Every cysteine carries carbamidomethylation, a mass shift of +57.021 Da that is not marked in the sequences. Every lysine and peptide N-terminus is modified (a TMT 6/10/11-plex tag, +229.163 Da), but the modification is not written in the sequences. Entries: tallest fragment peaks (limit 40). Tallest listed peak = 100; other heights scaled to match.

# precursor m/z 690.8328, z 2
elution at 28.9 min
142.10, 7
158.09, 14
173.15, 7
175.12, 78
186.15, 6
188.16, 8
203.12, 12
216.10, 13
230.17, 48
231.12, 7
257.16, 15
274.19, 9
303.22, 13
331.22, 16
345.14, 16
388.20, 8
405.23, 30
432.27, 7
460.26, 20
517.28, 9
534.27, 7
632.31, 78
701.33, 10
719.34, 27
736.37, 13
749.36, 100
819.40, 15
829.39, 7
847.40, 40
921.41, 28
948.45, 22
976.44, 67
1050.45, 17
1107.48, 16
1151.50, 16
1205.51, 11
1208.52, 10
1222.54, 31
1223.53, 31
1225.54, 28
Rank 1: TEGDSQEMVR [0.99]
Calculated mass: 1379.6554 Da
Mass error: -3.1 ppm
Explained intensity: 82%
Measured neutral mass: 1379.651 Da
Fragment assignments:
m/z 158.09: y1-NH3
m/z 175.12: y1
m/z 203.12: MV-CO internal
m/z 216.10: SQ internal
m/z 230.17: whole tag
m/z 231.12: MV internal
m/z 257.16: y2-NH3
m/z 274.19: y2
m/z 303.22: a1
m/z 331.22: b1
m/z 345.14: SQE internal
m/z 388.20: y3-NH3
m/z 405.23: y3
m/z 432.27: a2
m/z 460.26: b2
m/z 517.28: b3
m/z 534.27: y4
m/z 632.31: b4
m/z 701.33: b5-H2O
m/z 719.34: b5
m/z 749.36: y6
m/z 819.40: a6
m/z 829.39: b6-H2O
m/z 847.40: b6
m/z 921.41: y8
m/z 948.45: a7
m/z 976.44: b7
m/z 1050.45: y9
m/z 1107.48: b8

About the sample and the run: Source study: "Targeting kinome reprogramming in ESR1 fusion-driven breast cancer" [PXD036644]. Species in the dataset: Homo sapiens and Mus musculus. The study profiles proteome, phosphoproteome and enriched kinome of estrogen receptor-positive breast cancer patient-derived xenograft tumors, including ESR1 fusion-driven models, to find kinase reprogramming that could be targeted. Tumors were compared in multiplexed TMT experiments with deep fractionation and by targeted kinobead assays. Proteins were proteolysed with trypsin. These are HCD spectra acquired on LTQ Orbitrap.